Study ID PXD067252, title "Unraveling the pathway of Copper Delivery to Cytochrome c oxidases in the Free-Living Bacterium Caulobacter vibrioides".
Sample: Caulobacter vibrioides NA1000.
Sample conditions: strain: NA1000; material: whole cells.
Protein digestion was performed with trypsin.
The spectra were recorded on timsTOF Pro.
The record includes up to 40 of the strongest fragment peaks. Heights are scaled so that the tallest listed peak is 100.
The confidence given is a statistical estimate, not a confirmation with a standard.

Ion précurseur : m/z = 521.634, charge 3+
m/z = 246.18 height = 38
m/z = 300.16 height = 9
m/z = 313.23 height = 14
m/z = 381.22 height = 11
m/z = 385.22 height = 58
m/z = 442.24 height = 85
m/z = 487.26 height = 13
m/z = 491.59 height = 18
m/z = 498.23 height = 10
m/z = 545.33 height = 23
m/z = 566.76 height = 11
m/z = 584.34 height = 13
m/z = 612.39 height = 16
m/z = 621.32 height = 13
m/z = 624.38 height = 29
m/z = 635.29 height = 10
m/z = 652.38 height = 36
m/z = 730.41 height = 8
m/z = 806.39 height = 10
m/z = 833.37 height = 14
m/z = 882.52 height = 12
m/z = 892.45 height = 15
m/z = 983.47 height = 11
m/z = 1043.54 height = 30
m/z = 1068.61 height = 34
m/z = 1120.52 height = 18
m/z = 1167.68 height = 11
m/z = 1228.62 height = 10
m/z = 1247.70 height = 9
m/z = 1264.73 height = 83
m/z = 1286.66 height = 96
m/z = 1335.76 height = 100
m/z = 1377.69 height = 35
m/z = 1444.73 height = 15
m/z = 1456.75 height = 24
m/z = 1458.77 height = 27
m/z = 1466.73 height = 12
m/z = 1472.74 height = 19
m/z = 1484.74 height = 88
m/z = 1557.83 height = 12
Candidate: NIAPVWVQQPVRR, 90%
Elemental formula: C71H115N23O17; Bonds covered: 5 of 12; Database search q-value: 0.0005; Protein: Phosphonates transport system permease protein phnE (CCNA_00368, A0A0H3C553); Organism: Caulobacter vibrioides; Order taken from the database: N1-I2, V7-R13
Peak annotations:
| m/z | ion |
|---|---|
| 1335.76 | y11 |
| 1264.73 | y10 |
| 1068.61 | y8 |
| 584.34 | y9(2+) |
| 882.52 | y7 |
| 1167.68 | y9 |
| 1247.70 | y10-17 |